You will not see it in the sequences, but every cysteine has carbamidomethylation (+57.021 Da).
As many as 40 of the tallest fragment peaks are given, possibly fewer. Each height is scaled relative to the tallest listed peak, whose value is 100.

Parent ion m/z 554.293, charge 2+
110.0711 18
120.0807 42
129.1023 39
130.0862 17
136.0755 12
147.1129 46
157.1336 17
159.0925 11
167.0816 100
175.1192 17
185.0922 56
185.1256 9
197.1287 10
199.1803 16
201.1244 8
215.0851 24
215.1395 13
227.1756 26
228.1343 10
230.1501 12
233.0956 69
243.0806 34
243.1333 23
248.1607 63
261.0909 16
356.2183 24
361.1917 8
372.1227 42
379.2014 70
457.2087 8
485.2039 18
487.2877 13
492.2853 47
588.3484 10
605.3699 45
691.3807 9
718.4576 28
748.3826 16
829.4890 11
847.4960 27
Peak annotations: 129.1023 [y1-H2O], 130.0862 [y1-NH3], 147.1129 [y1], 199.1803 [internal LL-CO], 215.1395 [internal EL-CO], 227.1756 [internal LL], 230.1501 [y2-H2O], 233.0956 [a2], 243.0806 [b2-H2O], 243.1333 [internal EL], 248.1607 [y2], 261.0909 [b2], 356.2183 [internal ELL], 361.1917 [y3-H2O], 372.1227 [b3-H2O], 379.2014 [y3], 485.2039 [b4-H2O], 492.2853 [y4], 588.3484 [y5-NH3], 605.3699 [y5], 718.4576 [y6], 829.4890 [y7-H2O], 847.4960 [y7]
Peptide: EMELLIMTK
Probability: 99%
Also possible: none
Formula: C48H86N10O15S2; Calculated mass: 1106.5716 Da; Matched intensity: 65%; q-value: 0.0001; Measured neutral mass: 1106.571 Da

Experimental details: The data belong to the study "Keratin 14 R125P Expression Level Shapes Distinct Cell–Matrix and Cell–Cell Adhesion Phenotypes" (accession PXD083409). Sample from Homo sapiens. Digested with trypsin. The measurements were made on Q Exactive HF.